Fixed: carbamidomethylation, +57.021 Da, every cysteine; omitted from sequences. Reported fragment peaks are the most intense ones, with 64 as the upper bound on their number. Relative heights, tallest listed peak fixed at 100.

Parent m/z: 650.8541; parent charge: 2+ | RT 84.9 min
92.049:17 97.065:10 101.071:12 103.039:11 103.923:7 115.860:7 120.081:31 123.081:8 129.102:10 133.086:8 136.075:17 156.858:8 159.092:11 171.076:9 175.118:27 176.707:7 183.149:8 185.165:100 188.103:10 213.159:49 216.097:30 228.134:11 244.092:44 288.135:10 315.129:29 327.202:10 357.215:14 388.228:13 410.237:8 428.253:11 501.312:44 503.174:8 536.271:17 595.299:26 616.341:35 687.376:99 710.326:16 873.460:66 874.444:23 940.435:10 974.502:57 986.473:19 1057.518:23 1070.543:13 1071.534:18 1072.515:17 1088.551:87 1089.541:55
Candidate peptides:
* VLNTWADVLNR, probability 65%
* VINTWADIVNR, probability 25%
More than one sequence is compatible with the scan.
Explained peaks, assuming the first:
| m/z | ion |
|---|---|
| 185.165 | a2 |
| 687.376 | y6 |
| 1088.551 | y9 |
| 873.460 | y7 |
| 974.502 | y8 |
| 213.159 | b2 |
| 501.312 | y4 |
| 616.341 | y5 |
| 216.097 | int NT |
| 175.118 | y1 |
| 1071.534 | y9-NH3 |
| 1070.543 | y9-H2O |
| 228.134 | int LN |
| 428.253 | b4 |
| 159.092 | immonium W |
| 327.202 | b3 |
| 188.103 | int NT-CO |
| 288.135 | int TW |
| 410.237 | b4-H2O |

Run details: Experimental condition: organism: bacterioplankton community (unclassified bacteria); material: seawater, 0.2-3 µm filter fraction (free-living bacteria); setting: coastal North Sea, 1 m depth, spring phytoplankton bloom; time: sampling day 7; time of day: 9 pm (late); fraction: gel slice 20. The protein sample was treated with trypsin for digestion. How were the spectra acquired? On Q Exactive, using HCD.